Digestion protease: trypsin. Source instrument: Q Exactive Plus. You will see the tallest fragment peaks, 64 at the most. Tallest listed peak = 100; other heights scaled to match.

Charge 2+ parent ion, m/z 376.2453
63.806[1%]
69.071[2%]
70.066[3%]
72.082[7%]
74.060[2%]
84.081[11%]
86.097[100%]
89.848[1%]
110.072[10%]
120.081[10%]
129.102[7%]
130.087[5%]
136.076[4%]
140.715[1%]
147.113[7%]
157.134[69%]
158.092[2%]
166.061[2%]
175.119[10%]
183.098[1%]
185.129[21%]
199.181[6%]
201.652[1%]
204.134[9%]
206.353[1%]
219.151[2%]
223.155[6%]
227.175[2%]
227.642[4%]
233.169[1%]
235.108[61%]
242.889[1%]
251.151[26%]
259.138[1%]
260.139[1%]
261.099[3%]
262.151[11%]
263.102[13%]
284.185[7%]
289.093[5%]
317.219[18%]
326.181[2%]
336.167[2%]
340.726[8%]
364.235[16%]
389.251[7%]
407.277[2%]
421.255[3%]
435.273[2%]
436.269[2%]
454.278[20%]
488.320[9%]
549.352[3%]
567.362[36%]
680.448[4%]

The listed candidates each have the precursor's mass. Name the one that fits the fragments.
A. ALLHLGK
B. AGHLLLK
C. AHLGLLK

Best fit: A
How many b and y ions does each candidate match? 11 for A, 3 for B and 3 for C.

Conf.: 99%
Assigned peaks: 147.113 is y1, 204.134 is y2, 317.219 is y3, 454.278 is y4, 227.642 is y4 2+, 567.362 is y5, 284.185 is y5 2+, 680.448 is y6, 340.726 is y6 2+, 185.129 is b2, 435.273 is b4, 129.102 is y1-H2O, 130.087 is y1-NH3, 436.269 is y4-H2O, 157.134 is a2, 407.277 is a4, 199.181 is int(LL-CO), 223.155 is int(LH-CO), 227.175 is int(LL), 251.151 is int(LH), 364.235 is int(LLH), 421.255 is int(LHLG), 84.081 is imm. K-NH3, 86.097 is imm. L/I, 110.072 is imm. H